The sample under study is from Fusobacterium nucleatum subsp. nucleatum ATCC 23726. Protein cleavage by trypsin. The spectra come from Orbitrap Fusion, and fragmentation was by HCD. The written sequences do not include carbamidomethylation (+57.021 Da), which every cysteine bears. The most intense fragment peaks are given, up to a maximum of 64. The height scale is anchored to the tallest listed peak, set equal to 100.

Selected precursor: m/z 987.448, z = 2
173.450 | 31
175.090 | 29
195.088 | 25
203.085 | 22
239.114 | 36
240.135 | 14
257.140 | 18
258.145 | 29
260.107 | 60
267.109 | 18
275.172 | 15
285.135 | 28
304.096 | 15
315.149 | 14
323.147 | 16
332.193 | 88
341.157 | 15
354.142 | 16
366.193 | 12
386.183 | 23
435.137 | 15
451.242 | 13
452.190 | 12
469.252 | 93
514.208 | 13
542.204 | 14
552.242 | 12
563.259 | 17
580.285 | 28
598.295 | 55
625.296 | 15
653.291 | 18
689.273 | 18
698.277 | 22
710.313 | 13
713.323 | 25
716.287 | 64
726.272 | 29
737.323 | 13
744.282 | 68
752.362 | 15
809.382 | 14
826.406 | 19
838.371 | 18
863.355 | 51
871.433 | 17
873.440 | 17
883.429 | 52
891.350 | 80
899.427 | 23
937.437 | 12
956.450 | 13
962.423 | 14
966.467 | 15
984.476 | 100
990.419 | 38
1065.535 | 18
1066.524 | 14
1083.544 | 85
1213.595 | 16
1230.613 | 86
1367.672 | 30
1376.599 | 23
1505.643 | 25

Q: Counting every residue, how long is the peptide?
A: 18 amino acid residues.

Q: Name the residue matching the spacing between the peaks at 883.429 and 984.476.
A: The spacing comes out at 101.047. That corresponds to threonine (T), residue mass 101.048.

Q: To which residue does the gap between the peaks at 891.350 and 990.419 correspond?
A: It works out to 99.069, which fits valine (V) (residue mass 99.068).

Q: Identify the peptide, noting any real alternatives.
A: AMGMDTHFVTGLDEHGQK (firm)

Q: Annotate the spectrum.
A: 175.090 = a(2) | 195.088 = internal-HG | 203.085 = b(2) | 239.114 = internal-TH | 257.140 = internal-HF-28 | 258.145 = y(2)-17 | 260.107 = b(3) | 267.109 = internal-EH | 275.172 = y(2) | 285.135 = internal-HF | 304.096 = internal-GMD | 323.147 = internal-HGQ | 332.193 = y(3) | 354.142 = internal-DTH | 386.183 = internal-THF | 435.137 = internal-MGMD | 451.242 = y(4)-18 | 452.190 = internal-EHGQ | 469.252 = y(4) | 580.285 = y(5)-18 | 598.295 = y(5) | 713.323 = y(6) | 716.287 = a(7) | 726.272 = b(7)-18 | 744.282 = b(7) | 809.382 = y(7)-17 | 826.406 = y(7) | 863.355 = a(8) | 883.429 = y(8) | 891.350 = b(8) | 962.423 = a(9) | 966.467 = y(9)-18 | 984.476 = y(9) | 990.419 = b(9) | 1065.535 = y(10)-18 | 1066.524 = y(10)-17 | 1083.544 = y(10) | 1213.595 = y(11)-17 | 1230.613 = y(11) | 1367.672 = y(12) | 1376.599 = b(13) | 1505.643 = b(14)

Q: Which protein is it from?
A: Methionine--tRNA ligase (metG, Q8RE57), residues 38 to 55.

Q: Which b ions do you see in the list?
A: b2, b3, b7, b8, b9, b13 and b14.

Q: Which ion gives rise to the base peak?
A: The peak at m/z 984.476 comes from y(9), that is, the last 9 residues (TGLDEHGQK), charge 1+.

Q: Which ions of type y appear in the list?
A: y2, y3, y4, y5, y6, y7, y8, y9, y10, y11 and y12.